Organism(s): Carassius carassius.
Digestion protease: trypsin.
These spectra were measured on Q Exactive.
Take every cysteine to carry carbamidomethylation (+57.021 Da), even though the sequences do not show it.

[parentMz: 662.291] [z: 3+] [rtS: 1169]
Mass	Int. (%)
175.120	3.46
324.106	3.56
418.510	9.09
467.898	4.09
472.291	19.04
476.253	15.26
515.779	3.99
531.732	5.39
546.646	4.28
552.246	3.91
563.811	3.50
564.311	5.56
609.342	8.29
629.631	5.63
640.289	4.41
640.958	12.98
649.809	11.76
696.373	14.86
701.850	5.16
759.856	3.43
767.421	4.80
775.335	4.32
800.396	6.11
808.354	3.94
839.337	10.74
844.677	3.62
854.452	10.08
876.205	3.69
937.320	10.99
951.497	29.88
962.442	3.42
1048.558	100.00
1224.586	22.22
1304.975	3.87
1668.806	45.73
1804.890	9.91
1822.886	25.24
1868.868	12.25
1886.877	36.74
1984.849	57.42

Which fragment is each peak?
175.120 [y1]; 472.291 [y4]; 609.342 [y5]; 696.373 [y6]; 767.421 [y7]; 854.452 [y8]; 951.497 [y9]; 476.253 [y9²⁺]; 1048.558 [y10]; 800.396 [y15²⁺]; 937.320 [b8]; 515.779 [y10-H2O²⁺]; 1668.806 [y16-H3PO4]; 839.337 [b8-H3PO4]; 629.631 [parent-H3PO4³⁺]; 640.958 [parent-CH4SO³⁺]; 552.246 [internal PTHSE]

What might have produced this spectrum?
M[+15.9949]AS[+79.9663]PTHSEPPSASHSPLR
Confidence: 95%

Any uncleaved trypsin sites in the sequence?
None present.

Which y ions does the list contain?
y1, y4, y5, y6, y7, y8, y9, y10 and y15.